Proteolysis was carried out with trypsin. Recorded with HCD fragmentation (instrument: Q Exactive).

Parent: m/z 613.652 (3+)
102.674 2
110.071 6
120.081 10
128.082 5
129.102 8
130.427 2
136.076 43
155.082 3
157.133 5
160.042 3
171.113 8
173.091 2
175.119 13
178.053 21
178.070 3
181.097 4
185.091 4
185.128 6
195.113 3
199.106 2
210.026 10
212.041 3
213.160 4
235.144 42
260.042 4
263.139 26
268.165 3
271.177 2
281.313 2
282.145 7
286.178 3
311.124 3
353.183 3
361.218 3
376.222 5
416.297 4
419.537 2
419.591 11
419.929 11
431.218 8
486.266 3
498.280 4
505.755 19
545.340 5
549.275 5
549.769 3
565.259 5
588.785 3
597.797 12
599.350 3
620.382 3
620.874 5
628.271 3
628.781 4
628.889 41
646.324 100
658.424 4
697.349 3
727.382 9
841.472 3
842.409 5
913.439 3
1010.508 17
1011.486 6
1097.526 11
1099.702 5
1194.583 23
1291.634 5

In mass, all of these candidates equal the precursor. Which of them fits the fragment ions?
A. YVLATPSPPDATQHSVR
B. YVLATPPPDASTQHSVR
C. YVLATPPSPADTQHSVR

C. A count of matched b and y ions gives 13 for A, 12 for B and 16 for C.

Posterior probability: 0.99
Matched peaks:
- 110.071: imm H
- 136.076: imm Y
- 155.082: internal AT-H2O
- 157.133: internal LA-CO
- 171.113: internal TP-CO
- 173.091: internal AT
- 175.119: y1
- 181.097: internal TP-H2O
- 185.091: internal PS
- 185.128: internal LA
- 195.113: internal PP
- 199.106: internal TP
- 213.160: internal VL
- 235.144: a2
- 263.139: b2
- 268.165: internal LAT-H2O
- 282.145: internal PPS
- 286.178: internal LAT
- 353.183: internal PSPA
- 361.218: y3
- 376.222: b3
- 498.280: y4
- 505.755: y9²⁺
- 549.275: y10²⁺
- 565.259: internal PPSPAD
- 588.785: y11-H2O²⁺
- 597.797: y11²⁺
- 646.324: y12²⁺
- 727.382: y6
- 842.409: y7
- 913.439: y8
- 1010.508: y9
- 1097.526: y10
- 1194.583: y11
- 1291.634: y12